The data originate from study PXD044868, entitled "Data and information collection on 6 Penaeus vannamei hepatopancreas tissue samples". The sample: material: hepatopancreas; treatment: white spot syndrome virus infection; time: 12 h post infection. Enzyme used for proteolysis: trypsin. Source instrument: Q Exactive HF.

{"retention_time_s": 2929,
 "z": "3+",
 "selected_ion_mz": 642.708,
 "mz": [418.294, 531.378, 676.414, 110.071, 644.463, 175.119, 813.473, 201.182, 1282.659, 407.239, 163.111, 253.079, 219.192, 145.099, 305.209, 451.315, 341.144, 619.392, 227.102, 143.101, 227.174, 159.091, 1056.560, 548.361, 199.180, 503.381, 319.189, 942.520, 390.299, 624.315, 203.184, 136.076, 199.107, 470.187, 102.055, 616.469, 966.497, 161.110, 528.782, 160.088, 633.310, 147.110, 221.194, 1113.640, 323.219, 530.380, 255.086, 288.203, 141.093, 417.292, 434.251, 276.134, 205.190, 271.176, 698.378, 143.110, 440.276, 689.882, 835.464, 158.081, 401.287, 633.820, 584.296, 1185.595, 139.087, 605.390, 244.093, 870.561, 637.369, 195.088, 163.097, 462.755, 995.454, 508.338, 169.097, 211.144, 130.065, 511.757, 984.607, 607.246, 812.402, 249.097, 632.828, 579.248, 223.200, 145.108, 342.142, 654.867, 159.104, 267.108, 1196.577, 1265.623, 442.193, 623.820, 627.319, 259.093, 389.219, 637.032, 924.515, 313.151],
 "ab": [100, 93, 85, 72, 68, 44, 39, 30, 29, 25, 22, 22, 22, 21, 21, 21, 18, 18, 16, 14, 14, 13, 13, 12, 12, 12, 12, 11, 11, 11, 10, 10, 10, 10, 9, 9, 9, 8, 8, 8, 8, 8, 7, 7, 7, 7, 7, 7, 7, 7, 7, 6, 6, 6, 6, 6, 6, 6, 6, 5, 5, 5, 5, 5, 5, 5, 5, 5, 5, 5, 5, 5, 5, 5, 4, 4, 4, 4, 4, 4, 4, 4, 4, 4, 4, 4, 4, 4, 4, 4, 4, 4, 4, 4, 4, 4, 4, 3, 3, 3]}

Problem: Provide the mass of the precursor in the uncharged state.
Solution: Neutral mass: 1925.102 Da; formula: (m/z − 1.00728) × 3.

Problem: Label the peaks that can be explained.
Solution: Imm-E at 102.055 | Imm-H at 110.071 | y1 at 175.119 | int(HG) at 195.088 | int(PE-CO) at 199.107 | int(LL-CO) at 199.180 | int(LP) at 211.144 | int(PE) at 227.102 | int(LL) at 227.174 | int(EN) at 244.093 | int(EH-H2O) at 249.097 | int(EH) at 267.108 | y2-NH3 at 271.176 | int(GAF) at 276.134 | y2 at 288.203 | int(PEN) at 341.144 | int(GAFL) at 389.219 | a1 at 390.299 | y3 at 401.287 | y7^2 at 407.239 | b1 at 418.294 | y8-H2O^2 at 462.755 | int(PENE) at 470.187 | a2 at 503.381 | y9^2 at 528.782 | b2 at 531.378 | y4 at 548.361 | y10-H2O^2 at 584.296 | int(PENEH) at 607.246 | a3 at 616.469 | y5 at 619.392 | y11-H2O^2 at 632.828 | y11-NH3^2 at 633.310 | p-NH3^3 at 637.032 | p-NH3^3 13C at 637.369 | b3 at 644.463 | y6 at 676.414 | b10^2 at 689.882 | y12^2 at 698.378 | y7 at 813.473 | b5 at 870.561 | y8-H2O at 924.515 | y8 at 942.520 | b6 at 984.607 | y9 at 1056.560 | b7 at 1113.640 | y10 at 1185.595 | y11-NH3 at 1265.623 | y11 at 1282.659

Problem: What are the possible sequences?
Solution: [+304.2054]-LLLPENEHGAFLIR (high, 99%)

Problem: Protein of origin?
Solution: Tyrosine-protein kinase (Src, A0A222NUJ6), residues 166 to 179.

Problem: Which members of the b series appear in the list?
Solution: b1, b2, b3, b5, b6, b7 and b10.